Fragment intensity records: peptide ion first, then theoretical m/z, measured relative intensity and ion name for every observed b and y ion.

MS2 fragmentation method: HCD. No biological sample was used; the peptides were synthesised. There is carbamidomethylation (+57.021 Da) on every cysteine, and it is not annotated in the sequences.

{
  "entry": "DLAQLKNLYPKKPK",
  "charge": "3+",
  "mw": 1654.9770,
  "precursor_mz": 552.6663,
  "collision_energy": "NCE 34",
  "msms": [[987.599,0.08,"y8"],[896.520,0.15,"b8"],[783.436,0.20,"b7"],[760.472,0.08,"y6"],[714.440,0.38,"y12^2+"],[678.922,0.08,"y11^2+"],[614.892,0.15,"y10^2+"],[597.408,0.73,"y5"],[558.350,0.12,"y9^2+"],[541.298,0.10,"b5"],[500.355,0.05,"y4"],[494.303,0.02,"y8^2+"],[428.214,0.08,"b4"],[392.222,0.05,"b7^2+"],[380.739,0.05,"y6^2+"],[372.261,0.20,"y3"],[300.155,0.73,"b3"],[299.208,0.32,"y5^2+"],[244.166,0.62,"y2"],[229.118,1.00,"b2"],[147.113,0.30,"y1"]]
}

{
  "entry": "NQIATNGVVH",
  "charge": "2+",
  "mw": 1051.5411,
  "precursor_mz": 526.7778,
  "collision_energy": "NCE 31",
  "msms": [[810.447,0.40,"y8"],[697.363,0.65,"y7"],[626.326,0.23,"y6"],[525.278,0.14,"y5"],[427.230,0.03,"b4"],[411.235,0.10,"y4"],[405.727,0.01,"y8^2+"],[356.193,0.28,"b3"],[354.214,0.03,"y3"],[255.145,0.29,"y2"],[243.109,1.00,"b2"],[156.077,0.29,"y1"]]
}

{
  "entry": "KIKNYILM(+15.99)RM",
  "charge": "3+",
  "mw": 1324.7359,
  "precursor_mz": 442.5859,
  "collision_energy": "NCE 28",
  "msms": [[956.469,0.02,"y7"],[842.426,0.01,"y6"],[760.472,0.04,"b6"],[679.363,0.08,"y5"],[647.388,0.11,"b5"],[599.328,0.10,"y9^2+"],[566.279,1.00,"y4"],[542.786,0.08,"y8^2+"],[484.324,0.02,"b4"],[453.195,0.26,"y3"],[380.739,0.12,"b6^2+"],[370.281,0.02,"b3"],[340.185,0.04,"y5^2+"],[324.197,0.07,"b5^2+"],[306.159,0.03,"y2"],[283.643,0.09,"y4^2+"],[242.186,0.04,"b2"]]
}

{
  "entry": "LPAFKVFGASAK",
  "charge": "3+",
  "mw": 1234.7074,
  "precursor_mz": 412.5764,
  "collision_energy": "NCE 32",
  "msms": [[1025.578,0.09,"y10"],[954.541,0.20,"y9"],[807.472,0.37,"y8"],[679.377,0.88,"y7"],[580.309,1.00,"y6"],[561.819,0.26,"y11^2+"],[557.345,0.02,"b5"],[513.293,0.37,"y10^2+"],[477.774,0.22,"y9^2+"],[433.241,0.73,"y5"],[429.250,0.03,"b4"],[404.240,0.30,"y8^2+"],[376.219,0.13,"y4"],[305.182,0.26,"y3"],[290.658,0.06,"y6^2+"],[282.181,0.03,"b3"],[218.150,0.18,"y2"],[211.144,0.08,"b2"],[147.113,0.42,"y1"]]
}

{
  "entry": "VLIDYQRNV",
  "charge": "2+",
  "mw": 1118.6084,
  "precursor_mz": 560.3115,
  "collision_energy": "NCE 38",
  "msms": [[1020.547,0.23,"y8"],[907.463,1.00,"y7"],[794.379,1.00,"y6"],[679.352,0.93,"y5"],[516.289,0.17,"y4"],[388.230,0.10,"y3"],[232.129,0.03,"y2"],[213.160,0.54,"b2"],[118.086,0.02,"y1"]]
}

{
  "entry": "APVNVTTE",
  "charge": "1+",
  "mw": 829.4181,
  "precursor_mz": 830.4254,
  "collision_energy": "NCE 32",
  "msms": [[582.325,0.17,"b6"],[563.267,0.07,"y5"],[481.277,0.79,"b5"],[382.208,1.00,"b4"],[350.156,0.14,"y3"],[268.166,0.22,"b3"],[249.108,0.11,"y2"],[169.097,0.30,"b2"]]
}

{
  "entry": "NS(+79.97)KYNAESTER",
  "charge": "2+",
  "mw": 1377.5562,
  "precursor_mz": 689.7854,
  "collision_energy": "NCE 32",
  "msms": [[1097.522,0.02,"y9"],[969.427,1.00,"y8"],[806.364,0.79,"y7"],[692.321,0.36,"y6"],[621.284,0.34,"y5"],[549.265,0.20,"y9^2+"],[492.241,0.35,"y4"],[485.217,0.02,"y8^2+"],[410.144,0.01,"b3"],[405.209,0.07,"y3"],[304.162,0.04,"y2"],[282.049,0.01,"b2"],[175.119,0.21,"y1"]]
}

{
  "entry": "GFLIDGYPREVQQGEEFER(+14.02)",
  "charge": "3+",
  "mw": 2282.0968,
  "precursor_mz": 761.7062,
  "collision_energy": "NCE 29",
  "msms": [[1040.011,0.13,"y17^2+"],[1036.469,0.02,"y8"],[983.471,0.63,"y16^2+"],[926.927,1.00,"y15^2+"],[908.411,0.03,"y7"],[869.413,0.58,"y14^2+"],[840.902,0.07,"y13^2+"],[780.352,0.06,"y6"],[759.371,0.28,"y12^2+"],[594.288,0.03,"y4"],[465.246,0.02,"y3"],[431.265,0.02,"b4"],[318.177,0.35,"y2"],[205.097,0.22,"b2"],[189.135,0.02,"y1"]]
}